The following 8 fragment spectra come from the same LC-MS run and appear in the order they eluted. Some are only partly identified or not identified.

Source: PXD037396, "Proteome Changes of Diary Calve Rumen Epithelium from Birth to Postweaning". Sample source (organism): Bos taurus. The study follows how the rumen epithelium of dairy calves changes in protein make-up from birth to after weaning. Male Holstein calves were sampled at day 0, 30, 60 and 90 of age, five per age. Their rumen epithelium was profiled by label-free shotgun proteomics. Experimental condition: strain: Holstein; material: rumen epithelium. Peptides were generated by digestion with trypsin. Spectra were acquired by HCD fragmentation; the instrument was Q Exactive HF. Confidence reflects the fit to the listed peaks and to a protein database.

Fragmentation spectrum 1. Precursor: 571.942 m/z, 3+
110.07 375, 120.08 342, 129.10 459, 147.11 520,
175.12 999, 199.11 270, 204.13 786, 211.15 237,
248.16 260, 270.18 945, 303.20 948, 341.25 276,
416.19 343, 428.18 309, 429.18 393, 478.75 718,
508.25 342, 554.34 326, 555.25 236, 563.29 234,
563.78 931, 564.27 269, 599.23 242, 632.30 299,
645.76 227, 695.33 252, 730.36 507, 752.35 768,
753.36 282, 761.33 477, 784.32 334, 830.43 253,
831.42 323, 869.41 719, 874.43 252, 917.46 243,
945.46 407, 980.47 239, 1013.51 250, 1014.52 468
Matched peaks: 175.12 (y1 +R) | 695.33 (y7) | 752.35 (y8 +G) | 753.36 (y15^2+) | 416.19 (b8-H2O^2+) | 761.33 (b16-H2O^2+) | 110.07 (immonium H)
Assignment: HADHSSLTLGSGSSTTR
Conf.: 85%
Alternative assignments: anything else (prob. 15%)
Species: Bos taurus

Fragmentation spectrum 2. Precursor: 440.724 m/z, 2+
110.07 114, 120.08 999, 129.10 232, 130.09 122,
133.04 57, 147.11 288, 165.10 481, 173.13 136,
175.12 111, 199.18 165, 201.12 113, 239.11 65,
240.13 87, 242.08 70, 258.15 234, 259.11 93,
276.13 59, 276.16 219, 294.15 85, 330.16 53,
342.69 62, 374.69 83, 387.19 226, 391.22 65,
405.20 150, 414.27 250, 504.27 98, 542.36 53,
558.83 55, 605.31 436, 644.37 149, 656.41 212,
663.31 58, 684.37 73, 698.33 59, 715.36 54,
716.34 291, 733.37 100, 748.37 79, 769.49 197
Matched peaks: 147.11 (y1 +K) | 276.16 (y2 +E) | 405.20 (y3 +E) | 504.27 (y4 +V) | 605.31 (y5 +T) | 733.37 (y6 +Q) | 276.13 (b2 +FQ) | 129.10 (y1-H2O) | 130.09 (y1-NH3) | 258.15 (y2-H2O) | 387.19 (y3-H2O) | 294.15 (y5-H2O^2+) | 715.36 (y6-H2O) | 716.34 (y6-NH3) | 259.11 (b2-NH3) | 173.13 (int. TV-CO) | 201.12 (int. TV) | 330.16 (int. TVE) | 120.08 (immonium F)
Assignment: FQTVEEK
Conf.: 95%

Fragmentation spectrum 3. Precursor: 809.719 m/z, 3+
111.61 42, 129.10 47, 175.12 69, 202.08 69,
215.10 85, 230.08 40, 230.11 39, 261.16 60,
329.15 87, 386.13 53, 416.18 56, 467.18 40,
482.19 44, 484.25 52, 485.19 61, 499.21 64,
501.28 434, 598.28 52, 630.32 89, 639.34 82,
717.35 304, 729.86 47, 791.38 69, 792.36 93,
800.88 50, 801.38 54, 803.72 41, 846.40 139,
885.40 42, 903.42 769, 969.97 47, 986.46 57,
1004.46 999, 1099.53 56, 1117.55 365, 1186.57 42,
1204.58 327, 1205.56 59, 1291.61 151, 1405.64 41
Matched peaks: 261.16 (y2 +NK) | 1205.56 (y10) | 729.86 (y12^2+ +PR) | 969.97 (y16^2+) | 1099.53 (y18^2+ +MQ) | 230.11 (b2 +QT) | 129.10 (y1-H2O) | 803.72 (prec-H2O^3+)
Assignment: QTMQVDEHPRPQTTM[Oxidation]EQLNK
Conf.: 90%
Species: Bos taurus
Apparently also in the isolation window: VDNSSLTGESEPQTR (2+, m/z 810.38): 175.12 (y1) | 215.10 (b2) | 329.15 (b3) | 416.18 (b4) | 501.28 (y4) | 630.32 (y5) | 717.35 (y6) | 846.40 (y7) | 903.42 (y8) | 1004.46 (y9) | 1117.55 (y10) | 1204.58 (y11) | 1291.61 (y12) | 1405.64 (y13)

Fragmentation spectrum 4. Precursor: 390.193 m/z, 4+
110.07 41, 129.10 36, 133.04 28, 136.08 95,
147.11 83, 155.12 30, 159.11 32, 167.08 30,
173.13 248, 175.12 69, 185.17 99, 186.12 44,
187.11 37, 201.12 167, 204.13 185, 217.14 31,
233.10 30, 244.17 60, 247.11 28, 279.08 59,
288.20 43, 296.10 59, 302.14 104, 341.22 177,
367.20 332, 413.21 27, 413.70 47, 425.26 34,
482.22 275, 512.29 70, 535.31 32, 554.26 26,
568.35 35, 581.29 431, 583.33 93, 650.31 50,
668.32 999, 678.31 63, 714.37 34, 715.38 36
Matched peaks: nothing assigned
Assignment: none found

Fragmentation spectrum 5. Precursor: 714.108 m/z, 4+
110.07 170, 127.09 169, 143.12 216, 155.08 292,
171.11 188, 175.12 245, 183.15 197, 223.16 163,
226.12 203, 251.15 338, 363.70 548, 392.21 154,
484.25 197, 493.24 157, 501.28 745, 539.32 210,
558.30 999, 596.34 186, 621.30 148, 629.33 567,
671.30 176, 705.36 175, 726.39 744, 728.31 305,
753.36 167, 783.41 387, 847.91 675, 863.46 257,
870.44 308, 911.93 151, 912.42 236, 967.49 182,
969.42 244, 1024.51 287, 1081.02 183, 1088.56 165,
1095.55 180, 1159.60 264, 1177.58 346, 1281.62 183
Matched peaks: 175.12 (y1 +R) | 783.41 (y7) | 392.21 (y7^2+) | 870.44 (y8 +S) | 967.49 (y9 +P) | 484.25 (y9^2+) | 1095.55 (y21-H2O^2+)
Assignment: ILGGFASGQKETTPPSDSLPSLPEPDGR
Conf.: 60%
Alternative assignments: anything else (prob. 40%)

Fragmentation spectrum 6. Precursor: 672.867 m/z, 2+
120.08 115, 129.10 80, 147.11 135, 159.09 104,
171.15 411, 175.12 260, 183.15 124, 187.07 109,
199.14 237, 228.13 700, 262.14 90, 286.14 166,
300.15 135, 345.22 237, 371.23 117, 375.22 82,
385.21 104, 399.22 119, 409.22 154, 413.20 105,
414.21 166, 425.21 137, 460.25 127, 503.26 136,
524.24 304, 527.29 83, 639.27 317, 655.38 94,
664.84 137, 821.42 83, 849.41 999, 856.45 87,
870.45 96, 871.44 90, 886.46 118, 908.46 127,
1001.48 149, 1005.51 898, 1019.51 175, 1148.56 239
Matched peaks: nothing assigned
Assignment: unidentified

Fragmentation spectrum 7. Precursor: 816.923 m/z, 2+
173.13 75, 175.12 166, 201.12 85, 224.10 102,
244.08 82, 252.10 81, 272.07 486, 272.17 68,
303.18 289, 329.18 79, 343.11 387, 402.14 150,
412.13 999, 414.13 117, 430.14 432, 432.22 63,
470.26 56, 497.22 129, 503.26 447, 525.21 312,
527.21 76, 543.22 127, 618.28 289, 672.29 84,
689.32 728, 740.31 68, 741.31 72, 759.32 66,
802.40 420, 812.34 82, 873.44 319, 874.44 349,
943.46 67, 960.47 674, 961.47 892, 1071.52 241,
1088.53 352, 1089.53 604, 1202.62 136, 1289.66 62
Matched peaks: nothing assigned
Assignment: unknown

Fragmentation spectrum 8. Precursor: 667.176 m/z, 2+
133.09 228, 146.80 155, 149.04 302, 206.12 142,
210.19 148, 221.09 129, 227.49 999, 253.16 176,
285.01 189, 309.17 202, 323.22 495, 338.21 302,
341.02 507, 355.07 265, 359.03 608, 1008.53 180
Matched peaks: nothing assigned
Assignment: no peptide assigned